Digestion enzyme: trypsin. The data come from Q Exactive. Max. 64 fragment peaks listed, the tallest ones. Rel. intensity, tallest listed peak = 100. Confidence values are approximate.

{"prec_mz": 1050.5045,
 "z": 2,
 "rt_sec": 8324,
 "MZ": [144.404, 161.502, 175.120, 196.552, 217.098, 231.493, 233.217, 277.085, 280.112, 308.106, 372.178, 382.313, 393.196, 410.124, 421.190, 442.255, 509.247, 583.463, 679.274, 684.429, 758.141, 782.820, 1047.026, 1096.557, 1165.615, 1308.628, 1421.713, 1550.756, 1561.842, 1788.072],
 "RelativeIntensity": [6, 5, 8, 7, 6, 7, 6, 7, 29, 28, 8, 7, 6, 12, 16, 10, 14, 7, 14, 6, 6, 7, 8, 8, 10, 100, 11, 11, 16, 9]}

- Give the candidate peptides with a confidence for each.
  * C(+57.02)FIEEIPDETMIIGNYR | very likely

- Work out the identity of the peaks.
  [(175.120, "y1"), (280.112, "a2"), (308.106, "b2"), (372.178, "internal IEE"), (393.196, "a3"), (421.190, "b3"), (509.247, "y4"), (679.274, "b5"), (1096.557, "y9"), (1308.628, "y11"), (1421.713, "y12"), (1550.756, "y13")]